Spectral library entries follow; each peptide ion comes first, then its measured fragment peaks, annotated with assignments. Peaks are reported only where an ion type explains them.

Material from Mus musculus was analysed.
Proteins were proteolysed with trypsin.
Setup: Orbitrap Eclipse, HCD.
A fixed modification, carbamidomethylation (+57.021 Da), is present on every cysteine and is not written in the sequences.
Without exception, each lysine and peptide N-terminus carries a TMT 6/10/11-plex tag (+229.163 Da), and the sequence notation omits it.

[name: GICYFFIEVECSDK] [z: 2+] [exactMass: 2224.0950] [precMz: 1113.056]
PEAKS
120.081[9] <imm F>
136.076[7] <imm Y>
230.170[100] <cleaved tag>
259.197[7] <a_1>
287.191[30] <b_1>
372.280[23] <a_2>
376.275[64] <y_1>
400.275[19] <b_2>
471.170[7] <CYF internal>
532.310[11] <a_3>
560.306[30] <b_3>
695.373[17] <a_4>
723.369[23] <b_4>
842.441[14] <a_5>
870.436[20] <b_5>
1017.504[18] <b_6>
Est. probability: 0.99